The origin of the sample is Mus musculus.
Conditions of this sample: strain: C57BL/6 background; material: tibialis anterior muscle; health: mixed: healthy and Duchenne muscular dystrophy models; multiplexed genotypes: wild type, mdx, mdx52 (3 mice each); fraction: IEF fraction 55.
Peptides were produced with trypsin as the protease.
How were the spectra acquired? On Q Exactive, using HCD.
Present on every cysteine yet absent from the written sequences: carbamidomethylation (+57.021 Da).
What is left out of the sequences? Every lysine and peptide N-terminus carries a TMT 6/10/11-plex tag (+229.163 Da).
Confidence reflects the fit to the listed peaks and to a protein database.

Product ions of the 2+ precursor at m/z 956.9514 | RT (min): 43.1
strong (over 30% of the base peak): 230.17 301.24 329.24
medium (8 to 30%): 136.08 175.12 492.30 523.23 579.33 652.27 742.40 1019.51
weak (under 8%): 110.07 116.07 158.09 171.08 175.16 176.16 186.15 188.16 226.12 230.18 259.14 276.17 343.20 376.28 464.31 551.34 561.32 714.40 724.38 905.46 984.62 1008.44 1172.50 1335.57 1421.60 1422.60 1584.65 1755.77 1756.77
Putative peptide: VYSYYNLEESCTR - 99%
Molecular formula: C81[13C]4H126N19[15N]O28S; Share of listed intensity explained: 84%; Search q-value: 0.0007; Protein match: Complement C3 (C3, P01027); Order not shown by the fragments: L7-E8, S10-C11
Labelled peaks: 230.17 is cleaved tag, 329.24 is b1, 301.24 is a1, 579.33 is b3, 492.30 is b2, 523.23 is y4, 136.08 is immonium Y, 742.40 is b4, 175.12 is y1, 1019.51 is b6, 652.27 is y5, 158.09 is y1-17, 1422.60 is y11 iso1, 551.34 is a3, 561.32 is b3-18, 905.46 is b5, 1584.65 is y12, 276.17 is y2, 1421.60 is y11, 1008.44 is y8, 259.14 is y2-17, 714.40 is a4, 724.38 is b4-18, 464.31 is a2